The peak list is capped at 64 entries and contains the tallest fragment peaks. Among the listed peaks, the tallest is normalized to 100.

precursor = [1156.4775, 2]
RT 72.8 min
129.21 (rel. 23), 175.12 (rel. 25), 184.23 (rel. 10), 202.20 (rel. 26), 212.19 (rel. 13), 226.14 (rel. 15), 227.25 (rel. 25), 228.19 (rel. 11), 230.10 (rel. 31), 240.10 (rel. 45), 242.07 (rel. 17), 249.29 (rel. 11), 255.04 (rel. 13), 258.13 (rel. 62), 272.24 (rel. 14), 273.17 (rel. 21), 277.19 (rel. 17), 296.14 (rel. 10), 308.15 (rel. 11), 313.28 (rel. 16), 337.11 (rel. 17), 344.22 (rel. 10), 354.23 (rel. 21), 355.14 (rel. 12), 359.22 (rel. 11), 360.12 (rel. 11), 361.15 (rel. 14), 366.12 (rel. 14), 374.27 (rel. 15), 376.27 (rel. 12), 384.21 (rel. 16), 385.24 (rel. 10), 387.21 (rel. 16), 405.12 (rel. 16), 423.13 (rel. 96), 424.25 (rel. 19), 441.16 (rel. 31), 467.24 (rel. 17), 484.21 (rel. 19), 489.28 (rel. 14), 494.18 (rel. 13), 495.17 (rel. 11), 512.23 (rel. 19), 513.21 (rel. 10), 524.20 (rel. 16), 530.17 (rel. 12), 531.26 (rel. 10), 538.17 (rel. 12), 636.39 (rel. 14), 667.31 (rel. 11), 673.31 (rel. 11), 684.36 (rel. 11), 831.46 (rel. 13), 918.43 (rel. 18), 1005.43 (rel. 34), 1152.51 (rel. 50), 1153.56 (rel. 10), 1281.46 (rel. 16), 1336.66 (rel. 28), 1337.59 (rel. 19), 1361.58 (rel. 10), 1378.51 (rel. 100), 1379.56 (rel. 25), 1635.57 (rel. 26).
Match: EQNSAFPC[Carbamidomethyl]PEFSSFC[Carbamidomethyl]YWR, probability 0.99
Modifications: carbamidomethylation on C8 and carbamidomethylation on C15
Theoretical neutral mass: 2310.9463 Da
Matched intensity: 47%
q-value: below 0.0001
Protein match: Phosphatidate phosphatase LPIN2 (LPIN2, Q92539)
Taxon: Homo sapiens
Measured neutral mass: 2310.940 Da
Order not shown by the fragments: E1-Q2, N3-A5, P7-C8
Peak identities:
129.21 (rel. 23) (unassigned), 175.12 (rel. 25) (y_1), 184.23 (rel. 10) (unassigned), 202.20 (rel. 26) (unassigned), 212.19 (rel. 13) (unassigned), 226.14 (rel. 15) (unassigned), 227.25 (rel. 25) (unassigned), 228.19 (rel. 11) (unassigned), 230.10 (rel. 31) (a_2), 240.10 (rel. 45) (b_2-H2O), 242.07 (rel. 17) (unassigned), 249.29 (rel. 11) (unassigned), 255.04 (rel. 13) (unassigned), 258.13 (rel. 62) (b_2), 272.24 (rel. 14) (unassigned), 273.17 (rel. 21) (unassigned), 277.19 (rel. 17) (unassigned), 296.14 (rel. 10) (unassigned), 308.15 (rel. 11) (unassigned), 313.28 (rel. 16) (unassigned), 337.11 (rel. 17) (unassigned), 344.22 (rel. 10) (a_3 or y_2-NH3), 354.23 (rel. 21) (b_3-H2O), 355.14 (rel. 12) (unassigned), 359.22 (rel. 11) (unassigned), 360.12 (rel. 11) (unassigned), 361.15 (rel. 14) (y_2), 366.12 (rel. 14) (unassigned), 374.27 (rel. 15) (unassigned), 376.27 (rel. 12) (unassigned), 384.21 (rel. 16) (unassigned), 385.24 (rel. 10) (unassigned), 387.21 (rel. 16) (unassigned), 405.12 (rel. 16) (unassigned), 423.13 (rel. 96) (unassigned), 424.25 (rel. 19) (unassigned), 441.16 (rel. 31) (b_4-H2O), 467.24 (rel. 17) (unassigned), 484.21 (rel. 19) (unassigned), 489.28 (rel. 14) (unassigned), 494.18 (rel. 13) (unassigned), 495.17 (rel. 11) (unassigned), 512.23 (rel. 19) (b_5-H2O), 513.21 (rel. 10) (unassigned), 524.20 (rel. 16) (y_3), 530.17 (rel. 12) (b_5), 531.26 (rel. 10) (unassigned), 538.17 (rel. 12) (unassigned), 636.39 (rel. 14) (unassigned), 667.31 (rel. 11) (y_4-NH3), 673.31 (rel. 11) (unassigned), 684.36 (rel. 11) (y_4), 831.46 (rel. 13) (y_5), 918.43 (rel. 18) (y_6), 1005.43 (rel. 34) (y_7), 1152.51 (rel. 50) (y_8), 1153.56 (rel. 10) (y_8 isotope), 1281.46 (rel. 16) (y_9), 1336.66 (rel. 28) (unassigned), 1337.59 (rel. 19) (unassigned), 1361.58 (rel. 10) (y_10-NH3), 1378.51 (rel. 100) (y_10), 1379.56 (rel. 25) (y_10 isotope), 1635.57 (rel. 26) (y_12).

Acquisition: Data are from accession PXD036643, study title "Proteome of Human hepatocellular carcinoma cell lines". This sample is of Homo sapiens origin. Sample details: run type: fraction series; strain: HCCLM3; material: cultured cells; health: hepatocellular carcinoma; medium: DMEM with 10% fetal bovine serum; extract: whole-cell lysate tryptic peptides, high-pH reversed-phase fractionated; fraction: 6. Digestion protease: trypsin. Instrument and fragmentation method: Q Exactive HF, HCD. The fragment scans are low resolution (about ±0.5 m/z).